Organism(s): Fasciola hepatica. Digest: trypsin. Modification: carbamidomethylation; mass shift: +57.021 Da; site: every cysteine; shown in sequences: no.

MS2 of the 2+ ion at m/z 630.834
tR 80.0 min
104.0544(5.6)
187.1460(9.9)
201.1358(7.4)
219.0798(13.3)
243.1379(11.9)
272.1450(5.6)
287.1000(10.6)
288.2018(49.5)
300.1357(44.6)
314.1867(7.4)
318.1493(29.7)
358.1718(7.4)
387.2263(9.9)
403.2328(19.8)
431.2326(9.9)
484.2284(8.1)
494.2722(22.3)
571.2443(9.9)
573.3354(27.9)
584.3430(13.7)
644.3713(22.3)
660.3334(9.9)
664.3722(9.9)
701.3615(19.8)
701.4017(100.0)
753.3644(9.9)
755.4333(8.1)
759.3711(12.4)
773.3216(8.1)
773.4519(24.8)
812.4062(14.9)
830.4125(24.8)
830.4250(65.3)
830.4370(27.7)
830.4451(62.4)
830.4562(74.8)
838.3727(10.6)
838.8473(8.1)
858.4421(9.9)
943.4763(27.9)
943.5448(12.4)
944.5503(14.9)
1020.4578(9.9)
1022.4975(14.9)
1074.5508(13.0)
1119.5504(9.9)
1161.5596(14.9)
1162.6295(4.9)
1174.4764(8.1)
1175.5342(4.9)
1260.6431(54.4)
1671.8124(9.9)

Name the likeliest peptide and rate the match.
1) VSMIEGAAVDLR: near certain

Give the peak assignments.
701.4017,y7
830.4451,a9
288.2018,y2
300.1357,b3-H2O
318.1493,b3
573.3354,y5
830.4370,y8
644.3713,y6
403.2328,y3
1074.5508,y10
759.3711,b8
858.4421,b9
431.2326,b4
104.0544,Imm-M

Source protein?
Glutathione S-transferase class-mu 26 kDa isozyme 1 (P56598), residues 91 to 102 (other genes whose proteins hold it: 1).

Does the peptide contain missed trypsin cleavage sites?
The peptide contains none.

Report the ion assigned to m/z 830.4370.
It is y8 at m/z 830.4370: the last 8 residues (EGAAVDLR), charge 1+.